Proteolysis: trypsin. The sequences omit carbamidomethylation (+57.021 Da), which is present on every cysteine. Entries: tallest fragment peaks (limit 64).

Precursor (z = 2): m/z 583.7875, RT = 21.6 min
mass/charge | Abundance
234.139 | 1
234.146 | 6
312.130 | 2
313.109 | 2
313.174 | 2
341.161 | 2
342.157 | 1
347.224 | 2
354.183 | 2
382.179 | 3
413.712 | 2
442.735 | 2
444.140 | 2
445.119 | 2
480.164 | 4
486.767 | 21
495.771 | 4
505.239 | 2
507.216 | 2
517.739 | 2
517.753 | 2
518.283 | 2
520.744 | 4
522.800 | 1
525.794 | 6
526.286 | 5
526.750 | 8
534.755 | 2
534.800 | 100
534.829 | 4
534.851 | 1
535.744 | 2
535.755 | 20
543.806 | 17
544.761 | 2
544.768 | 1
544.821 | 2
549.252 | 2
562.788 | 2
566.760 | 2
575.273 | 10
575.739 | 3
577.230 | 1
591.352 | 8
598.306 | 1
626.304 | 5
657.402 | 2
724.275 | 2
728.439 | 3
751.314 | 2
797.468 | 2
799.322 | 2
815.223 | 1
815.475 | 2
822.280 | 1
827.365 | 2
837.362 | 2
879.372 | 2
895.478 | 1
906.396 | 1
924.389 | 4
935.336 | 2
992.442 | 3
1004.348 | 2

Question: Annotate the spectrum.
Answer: {"657.402": "y5+", "728.439": "y6+ +A", "312.130": "b5++", "751.314": "b6+ +Q", "879.372": "b7+ +Q", "992.442": "b8+ +L", "797.468": "y7-H3PO4+", "341.161": "b3-H3PO4+", "534.800": "precursor-H3PO4++", "575.273": "precursor-NH3++"}

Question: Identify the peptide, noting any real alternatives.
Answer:
1) RDS(+79.97)ALQQLR (0.99)

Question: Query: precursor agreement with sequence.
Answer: By calculation the m/z is 583.7875, which means an error of 0.0 ppm.